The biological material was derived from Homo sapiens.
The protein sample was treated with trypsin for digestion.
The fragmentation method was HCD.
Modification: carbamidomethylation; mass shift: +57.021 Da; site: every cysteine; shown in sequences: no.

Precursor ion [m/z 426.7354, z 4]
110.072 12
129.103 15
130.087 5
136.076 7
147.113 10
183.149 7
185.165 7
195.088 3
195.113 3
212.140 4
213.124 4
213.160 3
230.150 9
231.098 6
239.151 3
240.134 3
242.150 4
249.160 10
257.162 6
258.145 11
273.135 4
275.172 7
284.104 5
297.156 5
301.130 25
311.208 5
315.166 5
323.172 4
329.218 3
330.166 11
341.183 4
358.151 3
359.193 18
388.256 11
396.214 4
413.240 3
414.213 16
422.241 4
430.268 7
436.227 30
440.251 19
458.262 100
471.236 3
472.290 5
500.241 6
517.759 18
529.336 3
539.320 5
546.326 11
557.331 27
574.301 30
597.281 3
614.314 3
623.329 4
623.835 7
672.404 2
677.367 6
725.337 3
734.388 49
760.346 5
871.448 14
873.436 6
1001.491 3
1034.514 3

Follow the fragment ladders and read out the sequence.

The neutral mass of the precursor (m/z 426.7354, 4+) is 1702.912 Da.

y series, C-terminal residue first, counted from water plus a proton (19.018):
y1 147.113: +128.095 = K
y2 275.172: +128.059 = Q
y3 388.256: +113.084 = L/I
y5 546.326: +158.070 = a gap (could be A + S, or G + T, in either order)
y6 677.367: +131.041 = M
y7 734.388: +57.021 = G
y8 871.448: +137.060 = H
y9 1034.514: +163.066 = Y
From the last y ion to the intact peptide (MH+): 669.41 = residues left unassigned

Stepping through the b ions from the N-terminus, beginning from a proton (1.007):
b2 230.150: +229.143 = a gap (could be K + T, in either order)
b3 359.193: +129.043 = E
b4 458.262: +99.069 = V
b5 557.331: +99.069 = V

From b 557.331, y 1034.514 and the neutral mass: 113.08 = L/I

Putting the steps together: (229.143 Da)EVVLYHGM(158.070 Da)LQK. This is not a full sequence. Leu and Ile weigh the same, so both are written L.

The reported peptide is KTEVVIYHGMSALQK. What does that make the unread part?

KT weighs 229.143, for the gap of 229.143.
SA weighs 158.069, for the gap of 158.070.
The peptide's calculated mass is 1702.908 Da.

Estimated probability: 0.99
Interpreted peaks: 147.113 y1 +K | 275.172 y2 +Q | 388.256 y3 +L | 546.326 y5 +SA | 677.367 y6 +M | 734.388 y7 +G | 871.448 y8 +H | 436.227 y8^2+ | 1034.514 y9 +Y | 517.759 y9^2+ | 574.301 y10^2+ +I | 623.835 y11^2+ +V | 230.150 b2 +KT | 359.193 b3 +E | 458.262 b4 +V | 557.331 b5 +V | 129.103 y1-18 | 130.087 y1-17 | 257.162 y2-18 | 258.145 y2-17 | 212.140 b2-18 | 213.124 b2-17 | 341.183 b3-18 | 440.251 b4-18 | 539.320 b5-18 | 614.314 b11-18^2+ | 430.268 a4 | 529.336 a5 | 185.165 internal-VI-28 | 195.088 internal-HG | 213.160 internal-VI | 231.098 internal-TE | 242.150 internal-LQ | 273.135 internal-YH-28 | 301.130 internal-YH | 330.166 internal-TEV | 358.151 internal-YHG | 414.213 internal-IYH | 471.236 internal-IYHG | 110.072 Imm-H | 136.076 Imm-Y